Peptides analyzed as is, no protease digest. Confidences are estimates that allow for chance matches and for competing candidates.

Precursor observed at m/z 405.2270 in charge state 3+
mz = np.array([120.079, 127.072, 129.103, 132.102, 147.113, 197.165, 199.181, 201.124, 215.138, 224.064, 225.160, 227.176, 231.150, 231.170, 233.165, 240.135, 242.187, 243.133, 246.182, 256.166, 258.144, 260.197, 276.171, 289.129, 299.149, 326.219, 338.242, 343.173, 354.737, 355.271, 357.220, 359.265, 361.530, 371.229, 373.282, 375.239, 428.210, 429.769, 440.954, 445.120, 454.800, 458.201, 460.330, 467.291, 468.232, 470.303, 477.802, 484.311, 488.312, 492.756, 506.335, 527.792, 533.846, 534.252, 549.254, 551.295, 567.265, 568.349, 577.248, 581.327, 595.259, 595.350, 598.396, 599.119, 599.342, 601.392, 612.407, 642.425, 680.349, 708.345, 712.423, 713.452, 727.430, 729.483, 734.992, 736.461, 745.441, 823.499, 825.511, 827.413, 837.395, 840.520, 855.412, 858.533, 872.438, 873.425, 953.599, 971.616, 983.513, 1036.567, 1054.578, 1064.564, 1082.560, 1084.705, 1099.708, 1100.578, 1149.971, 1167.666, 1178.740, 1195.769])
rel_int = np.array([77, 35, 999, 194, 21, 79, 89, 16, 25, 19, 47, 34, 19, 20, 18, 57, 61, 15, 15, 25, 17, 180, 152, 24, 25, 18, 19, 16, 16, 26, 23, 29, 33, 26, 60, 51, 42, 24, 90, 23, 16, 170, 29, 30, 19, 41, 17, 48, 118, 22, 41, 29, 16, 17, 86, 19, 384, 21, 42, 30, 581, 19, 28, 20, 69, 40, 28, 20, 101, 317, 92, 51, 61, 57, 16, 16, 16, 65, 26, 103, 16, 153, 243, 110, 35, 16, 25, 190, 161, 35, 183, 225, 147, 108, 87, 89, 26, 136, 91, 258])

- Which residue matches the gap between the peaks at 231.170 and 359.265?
  Observed difference: 128.095. Matching residue: lysine (K). Residue mass: 128.095.

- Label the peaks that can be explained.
  132.10 y1 +L, 231.17 y2 +V, 359.27 y3 +K, 506.34 y4 +F, 343.17 b3 +(+42.01)-GSR, 458.20 b4 +D, 595.26 b5 +H, 708.35 b6 +L, 855.41 b7 +F, 428.21 b7²⁺, 983.51 b8 +K, 577.25 b5-H2O, 289.13 b5-H2O²⁺, 837.40 b7-H2O, 1064.56 b9-H2O, 567.27 a5, 680.35 a6, 827.41 a7, 375.24 int(FKV)

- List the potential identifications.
  (+42.01)-GSRDHLFKVL
Confidence in the match: 99%
Other possibilities: -
Probably mixed in: KLIEKLDIKL (3+), giving 242.19 b2, 260.20 y2, 355.27 b3, 373.28 y3, 484.31 b4, 488.31 y4, 601.39 y5, 612.41 b5, 840.52 b7, 858.53 y7, 953.60 b8, 971.62 y8, 1084.71 y9